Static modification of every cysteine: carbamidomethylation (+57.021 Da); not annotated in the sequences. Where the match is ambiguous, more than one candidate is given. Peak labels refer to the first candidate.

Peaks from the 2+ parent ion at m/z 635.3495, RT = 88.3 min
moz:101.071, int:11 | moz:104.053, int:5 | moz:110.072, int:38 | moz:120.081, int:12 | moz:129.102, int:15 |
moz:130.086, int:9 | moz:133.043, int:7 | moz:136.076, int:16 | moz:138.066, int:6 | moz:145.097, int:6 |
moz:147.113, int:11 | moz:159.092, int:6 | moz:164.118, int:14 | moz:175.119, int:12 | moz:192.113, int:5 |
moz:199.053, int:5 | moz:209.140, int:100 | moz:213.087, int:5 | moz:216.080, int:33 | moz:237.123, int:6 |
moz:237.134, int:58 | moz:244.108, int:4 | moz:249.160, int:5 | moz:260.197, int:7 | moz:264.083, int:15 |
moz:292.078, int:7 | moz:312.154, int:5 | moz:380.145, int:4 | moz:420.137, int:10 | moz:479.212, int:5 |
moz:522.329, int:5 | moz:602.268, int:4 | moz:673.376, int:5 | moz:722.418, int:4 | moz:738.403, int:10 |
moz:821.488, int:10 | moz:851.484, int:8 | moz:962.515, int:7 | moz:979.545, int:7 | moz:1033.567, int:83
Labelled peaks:
mz,ion
110.072,immonium H
136.076,immonium Y
175.119,y1
209.140,a2
213.087,int. PD
237.134,b2
312.154,int. VPD
722.418,y6
821.488,y7
1033.567,y9
Match: HVPDVIAYLSR (prob. 90%)
Modifications: none; Molecular formula: C58H92N16O16; Theoretical neutral mass: 1268.6877 Da; Precursor error: -2.6 ppm; Intensity explained: 56%; Cleavages seen: 4 of 10; Protein's organism: Dicentrarchus labrax; Precursor neutral mass: 1268.684 Da; Residues whose order the peaks leave open: H1-V2, P3-D4, I6-S10
Probable co-eluting peptide: CMQLTDYVIK, 2+, precursor 635.81. Ions: y1 147.113, y2 260.197, b2 292.078, b3 420.137, y4 522.329, y6 738.403, y7 851.484, y8 979.545

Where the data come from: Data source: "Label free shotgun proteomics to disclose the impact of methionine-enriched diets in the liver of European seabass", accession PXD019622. Source species: Dicentrarchus labrax. Sample details: material: liver; time: 85 days of feeding. Enzyme used for proteolysis: trypsin. Instrument: Q Exactive.